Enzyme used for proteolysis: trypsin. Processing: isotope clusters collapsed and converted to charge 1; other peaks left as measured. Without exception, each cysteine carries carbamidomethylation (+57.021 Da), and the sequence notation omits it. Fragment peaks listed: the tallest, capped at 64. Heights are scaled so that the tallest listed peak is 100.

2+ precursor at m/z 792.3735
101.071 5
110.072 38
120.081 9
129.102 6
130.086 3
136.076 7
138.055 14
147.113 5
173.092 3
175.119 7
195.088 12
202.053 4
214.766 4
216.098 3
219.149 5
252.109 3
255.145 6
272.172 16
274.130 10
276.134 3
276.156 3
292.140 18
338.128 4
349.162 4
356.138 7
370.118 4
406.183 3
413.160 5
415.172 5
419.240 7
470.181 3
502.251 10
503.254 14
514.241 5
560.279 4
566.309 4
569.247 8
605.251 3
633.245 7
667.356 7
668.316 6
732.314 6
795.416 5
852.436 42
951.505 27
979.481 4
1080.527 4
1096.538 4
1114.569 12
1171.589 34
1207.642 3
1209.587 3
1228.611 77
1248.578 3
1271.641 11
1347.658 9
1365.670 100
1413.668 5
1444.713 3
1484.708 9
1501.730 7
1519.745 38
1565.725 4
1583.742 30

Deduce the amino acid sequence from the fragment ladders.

Converting the precursor at m/z 792.3735 (2+) to neutral mass gives 1582.732 Da.

y ladder from the C-terminus, baseline water + proton = 19.018:
y1 175.119: +156.101 = R
y2 272.172: +97.053 = P
y3 419.240: +147.068 = F
y4 566.309: +147.069 = F
y5 667.356: +101.047 = T
y6 795.416: +128.060 = Q
y7 852.436: +57.020 = G
y8 951.505: +99.069 = V
y9 1114.569: +163.064 = Y
y10 1171.589: +57.020 = G
y11 1228.611: +57.022 = G
y12 1365.670: +137.059 = H
Beyond the last y ion, up to the whole peptide (MH+): 218.07 = a gap, perhaps A + M(+15.99), or M + S

The b series is read from the N-terminus and starts from a proton (1.007):
b(n) 356.138: +355.131 = unidentified residues
b(n) 413.160: +57.022 = G
b(n) 470.181: +57.021 = G
b(n) 633.245: +163.064 = Y
b(n) 732.314: +99.069 = V

Combined: {218.07}HGGYVGQTFFPR. These steps give only the mass of each gap.

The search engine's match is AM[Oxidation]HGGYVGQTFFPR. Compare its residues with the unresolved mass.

- AM[Oxidation]: calculated 218.073, observed 218.07
Total: 1582.735 Da calculated, 1582.732 Da from the precursor.

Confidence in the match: firm
Marked peaks: Q immonium at 101.07; H immonium at 110.07; F immonium at 120.08; Y immonium at 136.08; y1 at 175.12; int. HG at 195.09; int. HGG at 252.11; y2-NH3 at 255.15; y2 at 272.17; b3-CH4SO at 292.14; b3-H2O at 338.13; b4-CH4SO at 349.16; b3 at 356.14; b5-CH4SO at 406.18; b4 at 413.16; int. HGGY at 415.17; y3 at 419.24; b5 at 470.18; y4 at 566.31; b6-CH4SO at 569.25; a6 at 605.25; b6 at 633.25; y5 at 667.36; b7-CH4SO at 668.32; b7 at 732.31; y6 at 795.42; y7 at 852.44; y8 at 951.51; y9 at 1114.57; y10 at 1171.59; y11 at 1228.61; b12-CH4SO at 1248.58; y12-H2O at 1347.66; y12 at 1365.67; parent at 1583.74